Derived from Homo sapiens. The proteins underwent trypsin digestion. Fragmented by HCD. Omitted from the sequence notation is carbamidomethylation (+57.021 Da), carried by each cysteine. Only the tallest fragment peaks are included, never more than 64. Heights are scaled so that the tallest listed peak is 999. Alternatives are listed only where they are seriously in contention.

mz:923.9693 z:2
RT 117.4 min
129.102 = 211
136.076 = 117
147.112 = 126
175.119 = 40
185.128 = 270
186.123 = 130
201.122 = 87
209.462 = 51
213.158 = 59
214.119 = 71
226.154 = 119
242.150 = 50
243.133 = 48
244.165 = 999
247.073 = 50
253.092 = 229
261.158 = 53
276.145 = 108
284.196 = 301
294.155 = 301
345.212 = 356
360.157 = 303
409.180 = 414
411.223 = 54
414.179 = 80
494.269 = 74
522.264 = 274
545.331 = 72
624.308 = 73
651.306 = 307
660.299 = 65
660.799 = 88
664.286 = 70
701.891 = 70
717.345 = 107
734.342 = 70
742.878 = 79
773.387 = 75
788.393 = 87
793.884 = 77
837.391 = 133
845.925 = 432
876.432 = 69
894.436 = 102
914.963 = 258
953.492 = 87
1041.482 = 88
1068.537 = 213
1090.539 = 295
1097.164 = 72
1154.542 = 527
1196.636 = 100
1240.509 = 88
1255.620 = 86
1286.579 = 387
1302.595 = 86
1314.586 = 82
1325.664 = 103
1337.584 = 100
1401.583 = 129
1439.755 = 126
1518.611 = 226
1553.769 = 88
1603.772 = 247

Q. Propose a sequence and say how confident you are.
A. GVHDLEKDNFFSLTPK
P(correct): 0.99
Not ruled out: n/a

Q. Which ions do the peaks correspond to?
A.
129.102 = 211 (a2)
136.076 = 117 (none)
147.112 = 126 (y1)
175.119 = 40 (none)
185.128 = 270 (none)
186.123 = 130 (none)
201.122 = 87 (int(SL))
209.462 = 51 (none)
213.158 = 59 (none)
214.119 = 71 (none)
226.154 = 119 (y2-H2O)
242.150 = 50 (none)
243.133 = 48 (int(LE))
244.165 = 999 (y2)
247.073 = 50 (none)
253.092 = 229 (int(HD))
261.158 = 53 (none)
276.145 = 108 (b3-H2O)
284.196 = 301 (none)
294.155 = 301 (b3)
345.212 = 356 (y3)
360.157 = 303 (none)
409.180 = 414 (b4)
411.223 = 54 (none)
414.179 = 80 (none)
494.269 = 74 (a5)
522.264 = 274 (b5)
545.331 = 72 (y5)
624.308 = 73 (none)
651.306 = 307 (b6)
660.299 = 65 (none)
660.799 = 88 (none)
664.286 = 70 (none)
701.891 = 70 (none)
717.345 = 107 (none)
734.342 = 70 (none)
742.878 = 79 (none)
773.387 = 75 (none)
788.393 = 87 (none)
793.884 = 77 (b14-NH3++)
837.391 = 133 (none)
845.925 = 432 (y14++)
876.432 = 69 (b8-H2O)
894.436 = 102 (b8)
914.963 = 258 (p-H2O++)
953.492 = 87 (y8)
1041.482 = 88 (none)
1068.537 = 213 (y9)
1090.539 = 295 (none)
1097.164 = 72 (none)
1154.542 = 527 (none)
1196.636 = 100 (y10)
1240.509 = 88 (none)
1255.620 = 86 (none)
1286.579 = 387 (none)
1302.595 = 86 (b11)
1314.586 = 82 (none)
1325.664 = 103 (y11)
1337.584 = 100 (none)
1401.583 = 129 (none)
1439.755 = 126 (none)
1518.611 = 226 (none)
1553.769 = 88 (y13)
1603.772 = 247 (b14)

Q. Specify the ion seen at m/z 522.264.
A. m/z 522.264 is b5: the first 5 residues (GVHDL), charge 1+.